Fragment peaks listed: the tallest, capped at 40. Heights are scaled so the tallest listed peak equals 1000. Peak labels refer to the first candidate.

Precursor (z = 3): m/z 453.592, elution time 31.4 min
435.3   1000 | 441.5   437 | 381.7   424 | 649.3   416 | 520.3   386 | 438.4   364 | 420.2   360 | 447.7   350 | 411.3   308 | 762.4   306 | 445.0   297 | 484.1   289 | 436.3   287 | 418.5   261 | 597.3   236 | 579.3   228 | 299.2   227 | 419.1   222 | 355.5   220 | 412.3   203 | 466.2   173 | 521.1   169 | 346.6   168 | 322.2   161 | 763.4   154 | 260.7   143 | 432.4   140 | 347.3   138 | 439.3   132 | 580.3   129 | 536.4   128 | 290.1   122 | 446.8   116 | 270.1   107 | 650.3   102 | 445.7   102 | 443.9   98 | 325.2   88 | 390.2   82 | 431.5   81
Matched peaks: 260.7 y4++; 270.1 b3-H2O; 290.1 b6-H2O++; 299.2 b6++; 325.2 y5++; 381.7 y6++; 411.3 b8-H2O++; 420.2 b8++; 438.4 y7++; 447.7 parent-H2O+++; 466.2 b5-H2O; 484.1 b5; 520.3 y4; 521.1 y4 M+1; 536.4 y9++; 597.3 b6; 649.3 y5; 650.3 y5 M+1; 762.4 y6; 763.4 y6 M+1
Peptide: EASPVLLEPIYK
Match probability: 99%
Molecular formula: C64H103N13O19; Monoisotopic mass: 1357.7493 Da; Bond coverage: 5 of 11; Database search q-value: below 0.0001

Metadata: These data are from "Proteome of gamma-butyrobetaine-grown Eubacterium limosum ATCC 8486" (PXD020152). Biological source: Eubacterium limosum. Sample conditions: strain: ATCC 8486; genome: CP019962.1; material: cells; treatment: gamma-butyrobetaine as growth substrate; dose: 50 mM; medium: defined anaerobic low salt medium. The digest was prepared with trypsin. Instrument = Orbitrap Fusion. Fragment masses are of low resolution, good to about 0.5 m/z.